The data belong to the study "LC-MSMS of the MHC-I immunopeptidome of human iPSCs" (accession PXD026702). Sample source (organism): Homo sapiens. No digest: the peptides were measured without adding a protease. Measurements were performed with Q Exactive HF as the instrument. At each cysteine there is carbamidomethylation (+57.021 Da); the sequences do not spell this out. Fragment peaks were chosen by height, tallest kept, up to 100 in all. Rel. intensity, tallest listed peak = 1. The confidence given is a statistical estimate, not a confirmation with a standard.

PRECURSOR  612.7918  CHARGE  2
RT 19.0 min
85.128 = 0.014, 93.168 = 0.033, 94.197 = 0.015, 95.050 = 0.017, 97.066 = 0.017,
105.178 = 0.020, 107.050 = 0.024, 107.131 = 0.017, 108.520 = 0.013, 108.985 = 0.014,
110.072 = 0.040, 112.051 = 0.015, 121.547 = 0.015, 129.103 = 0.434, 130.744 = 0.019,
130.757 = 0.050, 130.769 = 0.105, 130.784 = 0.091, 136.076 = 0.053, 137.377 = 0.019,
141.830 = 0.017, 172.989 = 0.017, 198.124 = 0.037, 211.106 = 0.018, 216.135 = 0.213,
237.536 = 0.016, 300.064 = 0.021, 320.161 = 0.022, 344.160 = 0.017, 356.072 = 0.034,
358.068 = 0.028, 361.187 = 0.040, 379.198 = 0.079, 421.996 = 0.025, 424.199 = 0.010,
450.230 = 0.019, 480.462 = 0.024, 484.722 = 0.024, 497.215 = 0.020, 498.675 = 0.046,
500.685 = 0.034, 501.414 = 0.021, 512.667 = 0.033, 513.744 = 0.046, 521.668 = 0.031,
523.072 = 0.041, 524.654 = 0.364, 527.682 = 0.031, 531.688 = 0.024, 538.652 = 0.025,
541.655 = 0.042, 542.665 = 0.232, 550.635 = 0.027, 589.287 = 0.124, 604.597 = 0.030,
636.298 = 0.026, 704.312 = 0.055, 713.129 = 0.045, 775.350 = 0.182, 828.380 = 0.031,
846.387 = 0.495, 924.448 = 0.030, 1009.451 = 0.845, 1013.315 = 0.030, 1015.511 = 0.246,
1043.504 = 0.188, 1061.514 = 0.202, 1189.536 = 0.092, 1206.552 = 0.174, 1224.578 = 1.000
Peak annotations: 1224.578: precursor, 1009.451: y8, 846.387: y7, 1015.511: a9, 216.135: b2, 1043.504: b9, 775.350: y6, 589.287: y4, 379.198: b3, 704.312: y5, 136.076: imm Y, 513.744: b9-NH3(2+), 110.072: imm H, 361.187: b3-H2O, 198.124: b2-H2O, 828.380: y7-H2O, 636.298: b6
Proposed sequence: SKYAADRNHY
Confidence in the match: 99%
Calculated mass: 1223.5683 Da
Precursor error: +0.6 ppm
Share of listed intensity explained: 57%
Cleavages seen: 6 of 9
Measured neutral mass: 1223.569 Da